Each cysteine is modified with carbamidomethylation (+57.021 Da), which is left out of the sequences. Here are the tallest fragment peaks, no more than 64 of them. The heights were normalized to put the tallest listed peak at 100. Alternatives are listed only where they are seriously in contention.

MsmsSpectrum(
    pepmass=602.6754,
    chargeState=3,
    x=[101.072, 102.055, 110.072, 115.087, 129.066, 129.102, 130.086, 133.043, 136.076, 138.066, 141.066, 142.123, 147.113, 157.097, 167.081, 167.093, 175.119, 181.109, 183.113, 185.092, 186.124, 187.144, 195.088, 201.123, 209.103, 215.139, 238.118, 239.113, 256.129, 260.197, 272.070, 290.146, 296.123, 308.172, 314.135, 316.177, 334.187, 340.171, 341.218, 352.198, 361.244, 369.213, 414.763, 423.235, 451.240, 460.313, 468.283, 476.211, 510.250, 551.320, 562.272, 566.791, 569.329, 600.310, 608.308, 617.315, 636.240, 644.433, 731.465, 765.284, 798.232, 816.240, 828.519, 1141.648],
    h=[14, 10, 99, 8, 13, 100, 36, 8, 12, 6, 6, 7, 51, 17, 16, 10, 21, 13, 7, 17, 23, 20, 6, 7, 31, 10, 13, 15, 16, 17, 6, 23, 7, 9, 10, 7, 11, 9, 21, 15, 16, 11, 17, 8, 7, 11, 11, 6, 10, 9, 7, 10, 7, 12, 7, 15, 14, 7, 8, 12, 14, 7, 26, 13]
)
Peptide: LTHAGGKPSEPSAIVTIK
Confidence: 0.99
Close rivals: nothing close
PTMs: none; Calculated mass: 1805.0047 Da; Explained intensity: 56%; Bond coverage: 12 of 17; Protein: Alpha-1B-glycoprotein (A1bg, Q9EPH1); Residues: 198-215; Species: Rattus norvegicus; Observed mass: 1805.004 Da; Termini: one end was not made by the enzyme; Stretches of unproven order: L1-T2, G5-K7, P8-E10
Peak identities: 102.055 imm E, 110.072 imm H, 129.102 y1-18, 130.086 y1-17, 147.113 y1, 187.144 a2, 215.139 b2, 238.118 internal-PSA-18, 256.129 internal-PSA, 260.197 y2, 296.123 internal-PSE-18, 314.135 internal-PSE, 334.187 b3-18, 352.198 b3, 361.244 y3, 369.213 internal-PSAI, 414.763 y8^2+, 423.235 b4, 460.313 y4, 468.283 internal-PSAIV, 569.329 internal-PSAIVT, 608.308 b13-18^2+, 617.315 b13^2+, 644.433 y6, 731.465 y7, 828.519 y8, 1141.648 y11

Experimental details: The sample under study is from Rattus norvegicus. Experimental condition: method: nanoLC-MS/MS, data-dependent acquisition, label-free. Proteins were subjected to digestion with trypsin.